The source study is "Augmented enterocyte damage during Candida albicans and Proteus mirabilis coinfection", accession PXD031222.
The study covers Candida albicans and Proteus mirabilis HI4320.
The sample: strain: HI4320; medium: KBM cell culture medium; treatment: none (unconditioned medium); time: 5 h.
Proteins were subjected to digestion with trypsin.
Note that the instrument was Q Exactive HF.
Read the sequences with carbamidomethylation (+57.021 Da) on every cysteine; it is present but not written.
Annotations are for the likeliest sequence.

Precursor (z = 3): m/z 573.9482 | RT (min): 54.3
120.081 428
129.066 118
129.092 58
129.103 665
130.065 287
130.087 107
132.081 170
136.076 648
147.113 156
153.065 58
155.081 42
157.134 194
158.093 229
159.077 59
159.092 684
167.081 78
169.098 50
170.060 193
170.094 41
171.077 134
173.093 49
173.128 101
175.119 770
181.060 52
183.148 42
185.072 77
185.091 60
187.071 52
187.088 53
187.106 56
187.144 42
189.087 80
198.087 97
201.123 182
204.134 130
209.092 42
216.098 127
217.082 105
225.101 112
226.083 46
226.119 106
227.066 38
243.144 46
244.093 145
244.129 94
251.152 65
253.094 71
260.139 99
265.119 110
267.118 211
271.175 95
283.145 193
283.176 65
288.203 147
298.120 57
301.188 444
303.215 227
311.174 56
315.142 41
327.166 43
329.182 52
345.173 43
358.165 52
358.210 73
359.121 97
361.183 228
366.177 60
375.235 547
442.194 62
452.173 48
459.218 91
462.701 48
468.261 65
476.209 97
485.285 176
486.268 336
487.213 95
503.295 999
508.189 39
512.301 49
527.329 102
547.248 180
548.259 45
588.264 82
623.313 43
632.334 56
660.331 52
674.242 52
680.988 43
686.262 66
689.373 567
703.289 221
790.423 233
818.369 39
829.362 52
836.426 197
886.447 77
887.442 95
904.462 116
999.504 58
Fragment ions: 175.12 is y1 +R; 288.20 is y2 +L; 375.24 is y3 +S; 503.30 is y4 +Q; 689.37 is y5 +W; 790.42 is y6 +T; 904.46 is y7 +N; 217.08 is b2 +TD; 345.17 is b3 +K; 173.09 is b3^2; 459.22 is b4 +N; 588.26 is b5 +E; 703.29 is b6 +D; 158.09 is y1-NH3; 271.18 is y2-NH3; 358.21 is y3-NH3; 485.29 is y4-H2O; 486.27 is y4-NH3; 243.14 is y4-H2O^2; 886.45 is y7-H2O; 887.44 is y7-NH3; 327.17 is b3-H2O; 442.19 is b4-NH3; 686.26 is b6-NH3; 189.09 is a2; 173.13 is internal SL-CO; 198.09 is internal NT-H2O; 201.12 is internal SL; 216.10 is internal NT; 226.08 is internal NE-H2O; 244.09 is internal NE; 244.13 is internal DK; 311.17 is internal LNT-H2O; 315.14 is internal WQ; 329.18 is internal LNT; 359.12 is internal NED; 487.21 is internal DKNE; 159.09 is immonium W
Call: TDKNEDLNTWQSLR (0.99)
Molecular formula: C72H114N22O27
Precursor mass error: +0.2 ppm
Explained intensity: 49%
Bonds covered: 12 of 13
Stretches of unproven order: T1-D2